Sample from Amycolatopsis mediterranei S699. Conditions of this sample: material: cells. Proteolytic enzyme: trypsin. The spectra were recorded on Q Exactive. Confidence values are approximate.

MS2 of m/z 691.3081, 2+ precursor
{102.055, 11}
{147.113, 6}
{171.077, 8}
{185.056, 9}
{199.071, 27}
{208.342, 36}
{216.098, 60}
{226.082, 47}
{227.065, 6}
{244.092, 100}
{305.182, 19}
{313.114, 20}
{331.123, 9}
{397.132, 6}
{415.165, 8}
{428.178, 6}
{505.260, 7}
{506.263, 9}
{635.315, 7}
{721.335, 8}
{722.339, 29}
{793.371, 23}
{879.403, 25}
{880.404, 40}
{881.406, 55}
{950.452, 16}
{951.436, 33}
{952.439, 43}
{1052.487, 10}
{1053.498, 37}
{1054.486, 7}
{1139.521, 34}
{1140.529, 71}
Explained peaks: 102.055 [Imm-E]; 147.113 [y(1)]; 216.098 [a(2)]; 226.082 [b(2)-H2O]; 227.065 [b(2)-NH3]; 244.092 [b(2)]; 305.182 [y(3)]; 313.114 [b(3)-H2O]; 331.123 [b(3)]; 505.260 [y(5)]; 721.335 [y(7)]; 879.403 [y(9)]
Sequence: NESTASASEAESAK - 99%
Theoretical neutral mass: 1380.6005 Da; Mass error: +0.8 ppm; Matched intensity: 38%; Backbone bonds with an ion: 7 of 13; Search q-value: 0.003; Source protein: ABC transporter substrate-binding protein (RAM_04365, A0A9R0NRM1); Protein positions: 107-120; Taxon: Amycolatopsis mediterranei; Neutral mass: 1380.602 Da; Specificity: one end was not made by the enzyme; Order not shown by the fragments: N1-E2, T4-A5, S6-A7, S8-E9, A10-E11, S12-A13